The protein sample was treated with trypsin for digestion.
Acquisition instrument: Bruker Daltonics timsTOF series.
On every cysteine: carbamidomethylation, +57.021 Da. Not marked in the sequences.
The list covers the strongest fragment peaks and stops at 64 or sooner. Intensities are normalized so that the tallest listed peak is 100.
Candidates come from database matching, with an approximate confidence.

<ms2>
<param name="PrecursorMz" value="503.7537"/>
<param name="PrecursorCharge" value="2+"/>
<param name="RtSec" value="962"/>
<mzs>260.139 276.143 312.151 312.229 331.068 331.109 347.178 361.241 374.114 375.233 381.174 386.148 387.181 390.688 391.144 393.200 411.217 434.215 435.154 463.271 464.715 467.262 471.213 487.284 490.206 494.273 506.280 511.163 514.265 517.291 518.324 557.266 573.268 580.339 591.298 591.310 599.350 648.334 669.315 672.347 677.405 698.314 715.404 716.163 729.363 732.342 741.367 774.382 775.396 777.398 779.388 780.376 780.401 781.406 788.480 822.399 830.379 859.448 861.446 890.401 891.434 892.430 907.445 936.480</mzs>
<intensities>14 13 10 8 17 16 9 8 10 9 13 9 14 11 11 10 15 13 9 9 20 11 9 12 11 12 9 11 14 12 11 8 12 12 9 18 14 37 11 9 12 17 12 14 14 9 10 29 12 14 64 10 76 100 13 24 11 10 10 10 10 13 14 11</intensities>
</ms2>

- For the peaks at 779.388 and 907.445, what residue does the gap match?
  Delta = 128.057; match: glutamine (Q) (residue mass 128.059).

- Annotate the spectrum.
    517.291 y4
  648.334 y5 +M
  779.388 y6 +M
  907.445 y7 +Q
  490.206 b4
  387.181 y3-NH3
  890.401 y7-NH3

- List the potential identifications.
  VQMMLQEK, strong

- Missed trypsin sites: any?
  None were missed.

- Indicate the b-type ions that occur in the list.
  b4.

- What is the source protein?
  Nesprin-2 (SYNE2, Q8WXH0), residues 4329 to 4336.

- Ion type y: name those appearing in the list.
  y4, y5, y6 and y7.